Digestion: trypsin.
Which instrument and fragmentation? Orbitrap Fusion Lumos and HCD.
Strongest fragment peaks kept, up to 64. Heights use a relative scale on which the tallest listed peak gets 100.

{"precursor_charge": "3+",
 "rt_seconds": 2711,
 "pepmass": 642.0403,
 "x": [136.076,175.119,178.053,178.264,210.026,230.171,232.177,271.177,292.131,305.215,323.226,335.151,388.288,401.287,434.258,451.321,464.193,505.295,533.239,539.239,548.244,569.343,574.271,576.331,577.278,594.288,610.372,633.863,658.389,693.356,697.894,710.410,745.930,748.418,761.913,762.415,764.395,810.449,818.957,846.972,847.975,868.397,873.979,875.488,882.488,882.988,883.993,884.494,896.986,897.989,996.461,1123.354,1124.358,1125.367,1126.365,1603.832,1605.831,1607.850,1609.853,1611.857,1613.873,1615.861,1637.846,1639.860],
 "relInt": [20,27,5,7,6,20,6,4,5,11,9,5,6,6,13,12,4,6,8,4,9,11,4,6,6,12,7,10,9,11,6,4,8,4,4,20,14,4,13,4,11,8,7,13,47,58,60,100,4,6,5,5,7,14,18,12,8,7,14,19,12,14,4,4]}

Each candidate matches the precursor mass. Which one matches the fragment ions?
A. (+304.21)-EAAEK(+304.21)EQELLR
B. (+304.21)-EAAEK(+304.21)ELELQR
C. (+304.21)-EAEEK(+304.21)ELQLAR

(A)

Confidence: 99%
Marked peaks: 175.119 -> y1, 762.415 -> b8^2, 434.258 -> b1, 818.957 -> b9^2, 569.343 -> b5^2, 305.215 -> intact tag, 633.863 -> b6^2, 658.389 -> y5, 745.930 -> y10^2, 610.372 -> y7^2, 401.287 -> y3, 576.331 -> b3, 697.894 -> b7^2, 505.295 -> b2, 271.177 -> y2-NH3, 810.449 -> b9-NH3^2, 710.410 -> y9^2